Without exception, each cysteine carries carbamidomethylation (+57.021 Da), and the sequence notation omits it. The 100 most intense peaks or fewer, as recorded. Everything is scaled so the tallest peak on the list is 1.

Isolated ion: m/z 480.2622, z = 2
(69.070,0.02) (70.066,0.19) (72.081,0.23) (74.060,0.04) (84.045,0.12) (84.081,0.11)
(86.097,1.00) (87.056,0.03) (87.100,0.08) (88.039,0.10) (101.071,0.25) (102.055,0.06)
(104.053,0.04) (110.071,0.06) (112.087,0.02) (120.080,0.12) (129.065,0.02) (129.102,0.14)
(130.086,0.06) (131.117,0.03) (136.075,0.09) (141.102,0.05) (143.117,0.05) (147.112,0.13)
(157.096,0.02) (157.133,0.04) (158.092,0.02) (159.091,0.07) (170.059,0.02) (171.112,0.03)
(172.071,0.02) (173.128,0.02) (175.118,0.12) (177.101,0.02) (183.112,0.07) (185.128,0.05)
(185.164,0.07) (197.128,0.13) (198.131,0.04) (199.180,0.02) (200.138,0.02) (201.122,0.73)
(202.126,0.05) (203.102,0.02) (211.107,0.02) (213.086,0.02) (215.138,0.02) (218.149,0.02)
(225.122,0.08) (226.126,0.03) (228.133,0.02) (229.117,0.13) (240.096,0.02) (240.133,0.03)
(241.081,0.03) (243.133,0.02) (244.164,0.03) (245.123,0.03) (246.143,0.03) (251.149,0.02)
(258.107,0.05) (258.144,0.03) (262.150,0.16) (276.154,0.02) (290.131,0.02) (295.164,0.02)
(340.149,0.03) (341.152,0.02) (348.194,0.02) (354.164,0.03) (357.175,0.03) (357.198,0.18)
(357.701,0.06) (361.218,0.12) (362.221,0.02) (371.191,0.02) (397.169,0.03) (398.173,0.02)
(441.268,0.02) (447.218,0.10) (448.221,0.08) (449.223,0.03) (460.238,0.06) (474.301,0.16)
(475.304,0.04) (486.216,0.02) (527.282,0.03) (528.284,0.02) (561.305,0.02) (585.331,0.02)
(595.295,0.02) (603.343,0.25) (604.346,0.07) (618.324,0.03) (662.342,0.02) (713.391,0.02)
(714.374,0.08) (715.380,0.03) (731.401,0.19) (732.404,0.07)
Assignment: DLQELVSR, 99%
PTMs: none | Chemical formula: C40H70N12O15 | Mass error: +1.5 ppm | Share of listed intensity explained: 64% | Bond coverage: 6 of 7 | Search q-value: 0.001 | Observed mass: 958.510 Da | Residues the ladder does not order: D1-L2
Ion assignments: y1 = 175.118 | y2 = 262.150 | y3 = 361.218 | y4 = 474.301 | y5 = 603.343 | y6 = 731.401 | b2 = 229.117 | b3 = 357.175 | b4 = 486.216 | y1-NH3 = 158.092 | y2-NH3 = 245.123 | y5-H2O = 585.331 | y6-H2O = 713.391 | y6-NH3 = 714.374 | y6-H2O 2+ = 357.198 | b2-H2O = 211.107 | b3-NH3 = 340.149 | a1 = 88.039 | a2 = 201.122 | internal EL-CO = 215.138 | internal EL-H2O = 225.122 | internal QE-H2O = 240.096 | internal EL = 243.133 | internal QE = 258.107 | internal LQE = 371.191 | Imm-V = 72.081 | Imm-E-H2O = 84.045 | Imm-L/I = 86.097 | Imm-Q = 101.071 | Imm-E = 102.055 | Imm-R-NH3 = 112.087 | Imm-L/I isotope = 87.100 | a2 isotope = 202.126 | internal EL-H2O isotope = 226.126 | y6-H2O 2+ isotope = 357.701 | y3 isotope = 362.221 | y4 isotope = 475.304 | y5 isotope = 604.346 | y6-NH3 isotope = 715.380 | y6 isotope = 732.404

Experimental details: Derived from Sparus aurata. Recorded for this sample: material: skin mucus; treatment: hypoxia. The protease here was trypsin. Data acquired on Q Exactive.